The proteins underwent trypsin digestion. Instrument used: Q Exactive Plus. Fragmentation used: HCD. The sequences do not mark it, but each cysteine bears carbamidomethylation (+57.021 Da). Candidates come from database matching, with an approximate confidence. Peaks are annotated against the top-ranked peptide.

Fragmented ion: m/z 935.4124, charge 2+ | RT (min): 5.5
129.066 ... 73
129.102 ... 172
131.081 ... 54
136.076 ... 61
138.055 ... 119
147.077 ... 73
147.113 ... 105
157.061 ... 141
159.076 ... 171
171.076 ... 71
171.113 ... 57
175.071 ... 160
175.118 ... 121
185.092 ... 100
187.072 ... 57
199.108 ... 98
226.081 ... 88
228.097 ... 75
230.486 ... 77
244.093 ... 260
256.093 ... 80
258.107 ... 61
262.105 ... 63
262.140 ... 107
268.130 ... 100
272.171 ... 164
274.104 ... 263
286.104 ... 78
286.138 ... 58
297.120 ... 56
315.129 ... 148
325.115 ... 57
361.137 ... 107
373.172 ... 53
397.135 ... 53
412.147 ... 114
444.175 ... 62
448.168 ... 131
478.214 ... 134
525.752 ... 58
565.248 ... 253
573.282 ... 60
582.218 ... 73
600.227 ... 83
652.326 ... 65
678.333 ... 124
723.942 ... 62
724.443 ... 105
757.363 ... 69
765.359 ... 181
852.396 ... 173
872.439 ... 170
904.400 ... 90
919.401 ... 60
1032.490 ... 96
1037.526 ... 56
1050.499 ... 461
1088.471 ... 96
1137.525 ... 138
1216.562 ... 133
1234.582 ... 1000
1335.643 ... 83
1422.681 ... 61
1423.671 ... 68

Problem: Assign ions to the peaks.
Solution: 129.102 [y1-H2O] | 131.081 [int. SA-CO] | 147.077 [a2] | 147.113 [y1] | 157.061 [b2-H2O] | 159.076 [int. SA] | 171.113 [int. TP-CO] | 175.071 [b2] | 185.092 [int. PS] | 187.072 [int. AD] | 199.108 [int. TP] | 244.093 [b3-H2O] | 256.093 [int. SAD-H2O] | 262.105 [b3] | 262.140 [y2] | 268.130 [int. STP-H2O] | 274.104 [int. SAD] | 286.138 [int. STP] | 315.129 [b4-H2O] | 361.137 [int. SSAD] | 373.172 [y3-H2O] | 448.168 [b5] | 478.214 [y4] | 525.752 [y10(2+)] | 565.248 [y5] | 678.333 [y6] | 765.359 [y7] | 852.396 [y8] | 1032.490 [y10-H2O] | 1050.499 [y10] | 1137.525 [y11] | 1216.562 [y12-H2O] | 1234.582 [y12] | 1335.643 [y13]

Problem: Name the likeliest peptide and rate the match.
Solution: SSSADSTPSPTSSLSSEDK (prob. 99%)

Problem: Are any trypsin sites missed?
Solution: No missed sites.

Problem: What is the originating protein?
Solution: Protein Daple (CCDC88C, Q9P219), residues 231 to 249.

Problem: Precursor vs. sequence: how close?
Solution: Calculated m/z: 935.4134; error: -1.1 ppm.

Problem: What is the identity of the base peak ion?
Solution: m/z 1234.582 is due to y12, that is, the last 12 residues (PSPTSSLSSEDK), charge 1+.